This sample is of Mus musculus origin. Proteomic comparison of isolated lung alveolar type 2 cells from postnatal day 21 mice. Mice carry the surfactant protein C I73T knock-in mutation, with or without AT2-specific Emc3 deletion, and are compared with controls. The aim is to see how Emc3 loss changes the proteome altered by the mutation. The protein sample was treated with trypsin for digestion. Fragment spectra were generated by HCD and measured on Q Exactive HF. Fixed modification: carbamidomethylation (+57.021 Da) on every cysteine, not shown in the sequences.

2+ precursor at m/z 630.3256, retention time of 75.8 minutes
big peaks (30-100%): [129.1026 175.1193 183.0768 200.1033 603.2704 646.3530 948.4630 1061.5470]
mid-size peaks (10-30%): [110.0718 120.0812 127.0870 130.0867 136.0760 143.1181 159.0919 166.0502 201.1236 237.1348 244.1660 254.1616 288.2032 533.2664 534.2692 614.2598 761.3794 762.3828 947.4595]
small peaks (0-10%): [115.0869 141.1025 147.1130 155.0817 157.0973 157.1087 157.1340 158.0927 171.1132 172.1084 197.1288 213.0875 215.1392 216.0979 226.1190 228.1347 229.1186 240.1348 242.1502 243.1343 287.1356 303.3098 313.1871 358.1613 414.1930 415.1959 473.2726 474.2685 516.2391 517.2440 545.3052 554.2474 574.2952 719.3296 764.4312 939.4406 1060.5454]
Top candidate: AQIWDTAGLER, 99%
Monoisotopic mass: 1258.6306 Da
Error: +4.8 ppm
Explained intensity: 37%
Bond coverage: 7 of 10
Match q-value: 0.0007
Observed mass: 1258.637 Da
Order taken from the database: A1-Q2, G8-E10
Peak labels: 157.1087 y1-H2O+, 158.0927 y1-NH3+, 159.0919 imm. W, 172.1084 a2+, 175.1193 y1+, 183.0768 b2-NH3+, 200.1033 b2+, 242.1502 internal-AGL, 287.1356 y2-NH3+, 313.1871 b3+, 415.1959 internal-IWD, 474.2685 y4+, 545.3052 y5+, 646.3530 y6+, 761.3794 y7+, 947.4595 y8+, 1060.5454 y9+